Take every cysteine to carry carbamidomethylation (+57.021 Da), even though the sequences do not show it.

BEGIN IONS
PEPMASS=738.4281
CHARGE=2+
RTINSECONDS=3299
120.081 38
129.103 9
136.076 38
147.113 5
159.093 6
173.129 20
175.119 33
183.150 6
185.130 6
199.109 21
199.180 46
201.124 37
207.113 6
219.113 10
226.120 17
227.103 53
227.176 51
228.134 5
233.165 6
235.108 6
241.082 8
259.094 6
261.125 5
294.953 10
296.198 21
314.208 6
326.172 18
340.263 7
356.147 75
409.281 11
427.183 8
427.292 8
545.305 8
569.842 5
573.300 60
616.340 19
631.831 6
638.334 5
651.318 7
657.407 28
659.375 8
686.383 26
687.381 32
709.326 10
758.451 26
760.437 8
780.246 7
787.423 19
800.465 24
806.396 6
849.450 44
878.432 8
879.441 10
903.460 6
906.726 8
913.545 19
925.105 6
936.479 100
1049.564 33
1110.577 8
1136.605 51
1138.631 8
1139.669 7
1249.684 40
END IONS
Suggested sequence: ILLSLSYLPTAER
Reliability: very strong, 99%
PTMs: none
Formula: C68H114N16O20
Mass error: +1.4 ppm
Bond coverage: 8 of 12
Taxon: Homo sapiens
Observed mass: 1474.842 Da
Order taken from the database: P9-E12
Fragment assignments: Y immonium = 136.076, int LS-CO = 173.129, y1 = 175.119, int PT = 199.109, a2 = 199.180, int LS = 201.124, b2 = 227.176, int LLS-H2O = 296.198, int LLS = 314.208, b3 = 340.263, b4-H2O = 409.281, b4 = 427.292, y5 = 573.300, y11-H2O++ = 616.340, y6 = 686.383, y7 = 849.450, y8 = 936.479, y9 = 1049.564, y10 = 1136.605, y11 = 1249.684

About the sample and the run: The origin of the sample is Homo sapiens. The experiment used HCD for fragmentation.